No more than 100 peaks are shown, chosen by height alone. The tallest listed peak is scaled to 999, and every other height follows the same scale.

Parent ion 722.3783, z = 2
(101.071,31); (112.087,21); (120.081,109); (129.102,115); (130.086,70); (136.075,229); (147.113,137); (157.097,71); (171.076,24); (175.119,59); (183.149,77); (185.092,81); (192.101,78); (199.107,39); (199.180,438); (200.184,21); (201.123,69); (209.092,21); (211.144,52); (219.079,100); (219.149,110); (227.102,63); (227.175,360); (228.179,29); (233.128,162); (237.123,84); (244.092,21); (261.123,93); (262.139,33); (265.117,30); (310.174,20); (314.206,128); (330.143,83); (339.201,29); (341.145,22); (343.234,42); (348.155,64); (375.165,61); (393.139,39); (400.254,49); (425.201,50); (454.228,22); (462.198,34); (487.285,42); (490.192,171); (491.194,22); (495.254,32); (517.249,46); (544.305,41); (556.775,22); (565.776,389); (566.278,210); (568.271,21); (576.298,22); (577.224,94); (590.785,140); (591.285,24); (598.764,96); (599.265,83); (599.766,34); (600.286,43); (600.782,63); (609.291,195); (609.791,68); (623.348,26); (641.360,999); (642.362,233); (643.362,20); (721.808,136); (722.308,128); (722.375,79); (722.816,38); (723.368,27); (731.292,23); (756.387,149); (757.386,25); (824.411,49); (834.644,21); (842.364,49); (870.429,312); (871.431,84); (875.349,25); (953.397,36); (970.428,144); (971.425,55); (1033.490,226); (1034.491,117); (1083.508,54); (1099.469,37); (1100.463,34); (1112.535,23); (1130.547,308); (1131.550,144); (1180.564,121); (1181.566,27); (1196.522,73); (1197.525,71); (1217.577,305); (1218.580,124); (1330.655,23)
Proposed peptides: {"ILSPYNDPGSGPVK": 0.99}
Calculated monoisotopic mass: 1442.7405 Da
Share of listed intensity explained: 74%
Cleavages seen: 12 of 13
Neutral mass: 1442.742 Da
Peptide ends: one end was not made by the enzyme
Order not shown by the fragments: P12-V13
Identified fragments: 641.360 [y7]; 199.180 [a2]; 565.776 [y11++]; 227.175 [b2]; 870.429 [y9]; 1130.547 [y11]; 1217.577 [y12]; 642.362 [y7 13C]; 136.075 [Y immonium]; 1033.490 [y10]; 566.278 [y11++ 13C]; 609.291 [y12++]; 490.192 [internal PYND]; 233.128 [internal PY-CO]; 756.387 [y8]; 1131.550 [y11 13C]; 147.113 [y1]; 314.206 [b3]; 1218.580 [y12 13C]; 1180.564 [b12-H2O]; 1034.491 [y10 13C]; 129.102 [y1-H2O]; 261.123 [internal PY]; 871.431 [y9 13C]; 330.143 [internal SPY-H2O]; 185.092 [internal SP]; 722.375 [precursor++]; 157.097 [internal SP-CO]; 130.086 [y1-NH3]; 201.123 [internal LS]; 609.791 [y12++ 13C]; 348.155 [internal SPY]; 600.782 [y12-NH3++]; 375.165 [internal PYN]; 1083.508 [b11-H2O]; 400.254 [y4]; 517.249 [y10++]; 600.286 [y12-H2O++]; 487.285 [y5]; 343.234 [y3]; 544.305 [y6]; 393.139 [internal YND]; 462.198 [internal SPYN]; 495.254 [internal PGSGPV]; 228.179 [b2 13C]; 1181.566 [b12-H2O 13C]; 623.348 [y7-H2O]; 757.386 [y8 13C]; 1112.535 [y11-H2O]; 1330.655 [y13]; 556.775 [y11-H2O++]; 491.194 [internal PYND 13C]; 200.184 [a2 13C]; 643.362 [y7 13C2]

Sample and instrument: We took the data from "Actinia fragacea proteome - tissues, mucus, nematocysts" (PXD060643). The sample comes from Actinia fragacea. The sample: material: nematocysts; extract: SDT buffer protein extract, trypsin digest. Proteins were proteolysed with trypsin. Note that the instrument was Q Exactive HF.